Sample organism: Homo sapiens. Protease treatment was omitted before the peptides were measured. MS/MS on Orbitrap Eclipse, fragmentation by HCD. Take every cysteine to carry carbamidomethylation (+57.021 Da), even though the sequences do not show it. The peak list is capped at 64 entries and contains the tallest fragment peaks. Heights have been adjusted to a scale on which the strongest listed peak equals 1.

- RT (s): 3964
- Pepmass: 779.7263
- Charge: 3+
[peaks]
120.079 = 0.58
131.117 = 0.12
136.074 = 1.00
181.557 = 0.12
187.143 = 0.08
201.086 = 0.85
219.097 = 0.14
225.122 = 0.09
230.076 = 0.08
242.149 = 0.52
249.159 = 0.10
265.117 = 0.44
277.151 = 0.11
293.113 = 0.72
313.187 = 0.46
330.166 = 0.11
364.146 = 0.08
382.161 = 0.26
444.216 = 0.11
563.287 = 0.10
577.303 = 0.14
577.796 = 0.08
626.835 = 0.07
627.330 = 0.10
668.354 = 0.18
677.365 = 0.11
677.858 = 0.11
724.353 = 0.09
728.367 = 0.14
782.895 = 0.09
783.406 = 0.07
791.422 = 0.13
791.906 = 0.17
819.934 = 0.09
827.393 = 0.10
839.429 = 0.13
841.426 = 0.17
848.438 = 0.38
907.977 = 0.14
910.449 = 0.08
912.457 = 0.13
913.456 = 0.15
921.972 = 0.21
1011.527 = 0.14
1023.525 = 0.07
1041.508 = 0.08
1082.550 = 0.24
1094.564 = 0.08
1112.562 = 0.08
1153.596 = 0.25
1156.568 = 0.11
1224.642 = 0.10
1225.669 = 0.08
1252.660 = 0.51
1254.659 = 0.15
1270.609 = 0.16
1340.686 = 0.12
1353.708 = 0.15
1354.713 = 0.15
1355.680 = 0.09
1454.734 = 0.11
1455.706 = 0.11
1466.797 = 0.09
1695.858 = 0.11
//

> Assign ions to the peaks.
219.10 → y2 +EA
382.16 → y3 +Y
1112.56 → y21^2+
242.15 → b2 +IQ
313.19 → b3 +A
1082.55 → b10
1153.60 → b11 +A
577.30 → b11^2+
1252.66 → b12 +V
626.84 → b12^2+
1353.71 → b13 +T
677.37 → b13^2+
1466.80 → b14 +L
791.42 → b15^2+ +D
819.93 → b16^2+ +G
1695.86 → b17 +G
848.44 → b17^2+
921.97 → b18^2+ +F
201.09 → y2-H2O
364.15 → y3-H2O
225.12 → b2-NH3
668.35 → b13-H2O^2+
782.90 → b15-NH3^2+
839.43 → b17-H2O^2+
913.46 → b18-NH3^2+
230.08 → int DGG
265.12 → int YE-CO
293.11 → int YE
330.17 → int TLD
120.08 → immonium F
136.07 → immonium Y
1354.71 → b13 13C

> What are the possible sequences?
IQAIAENRADAVTLDGGFIYEA
Confidence in the match: 99%

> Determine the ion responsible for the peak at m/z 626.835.
That peak, m/z 626.835, is b12^2+: the first 12 residues (IQAIAENRADAV), charge 2+.